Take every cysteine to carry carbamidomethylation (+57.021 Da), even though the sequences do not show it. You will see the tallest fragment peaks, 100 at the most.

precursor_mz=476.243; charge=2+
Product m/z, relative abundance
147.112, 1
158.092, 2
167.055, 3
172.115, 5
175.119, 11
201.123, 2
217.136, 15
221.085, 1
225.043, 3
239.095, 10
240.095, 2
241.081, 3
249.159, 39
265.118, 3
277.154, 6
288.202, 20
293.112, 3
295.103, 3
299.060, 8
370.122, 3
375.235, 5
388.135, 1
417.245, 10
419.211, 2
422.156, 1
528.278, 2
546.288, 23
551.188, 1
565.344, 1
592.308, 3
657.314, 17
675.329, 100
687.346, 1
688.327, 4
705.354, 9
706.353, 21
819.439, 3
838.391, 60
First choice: LYEEEIR (0.75); alternatively LYEEELR (0.25)
Fragment ions, assuming the first:
158.092  y1-NH3+
175.119  y1+
249.159  a2+
265.118  internal YE-CO
277.154  b2+
288.202  y2+
293.112  internal YE
370.122  internal EEE-H2O
388.135  internal EEE
417.245  y3+
422.156  internal YEE
528.278  y4-H2O+
546.288  y4+
657.314  y5-H2O+
675.329  y5+
838.391  y6+

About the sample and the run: Source organism: Homo sapiens. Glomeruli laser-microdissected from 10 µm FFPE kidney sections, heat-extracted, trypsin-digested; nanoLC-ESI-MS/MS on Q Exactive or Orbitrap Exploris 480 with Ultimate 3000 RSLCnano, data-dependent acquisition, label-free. Protease for the digest: trypsin.